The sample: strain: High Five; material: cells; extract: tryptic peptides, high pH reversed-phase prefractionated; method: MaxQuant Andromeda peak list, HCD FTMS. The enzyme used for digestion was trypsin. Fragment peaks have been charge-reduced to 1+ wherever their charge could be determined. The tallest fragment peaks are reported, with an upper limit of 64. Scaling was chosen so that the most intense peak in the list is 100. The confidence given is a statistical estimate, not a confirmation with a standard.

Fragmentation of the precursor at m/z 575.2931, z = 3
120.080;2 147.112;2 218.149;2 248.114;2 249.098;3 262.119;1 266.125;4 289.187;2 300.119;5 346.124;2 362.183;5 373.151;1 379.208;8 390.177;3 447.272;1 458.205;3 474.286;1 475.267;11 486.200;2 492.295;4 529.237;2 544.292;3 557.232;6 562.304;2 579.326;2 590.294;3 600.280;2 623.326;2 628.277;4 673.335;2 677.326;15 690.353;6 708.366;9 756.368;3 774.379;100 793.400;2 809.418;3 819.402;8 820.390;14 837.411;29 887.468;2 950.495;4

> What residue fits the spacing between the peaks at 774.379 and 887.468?
Gap of 113.089 observed, consistent with residue mass 113.084 for leucine or isoleucine (L/I).

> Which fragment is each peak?
147.112 y1+
218.149 y2+
248.114 b2-H2O+
249.098 b2-NH3+
266.125 b2+
289.187 y3+
300.119 internal PSD
346.124 internal SEE
362.183 b3-NH3+
373.151 internal DWA
379.208 b3+
474.286 b4-H2O+
475.267 y4+
486.200 internal PSDW
492.295 b4+
557.232 internal PSDWA
562.304 b5-NH3+
579.326 b5+
590.294 y5+
628.277 internal PSDWAA
673.335 y12++
677.326 y6+
690.353 b6-H2O+
708.366 b6+
756.368 y7-H2O+
774.379 y7+
809.418 a7+
819.402 b7-H2O+
820.390 b7-NH3+
837.411 b7+
887.468 y8+
950.495 b8+

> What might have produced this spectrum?
QHLLSEELPSDWAAK - 99%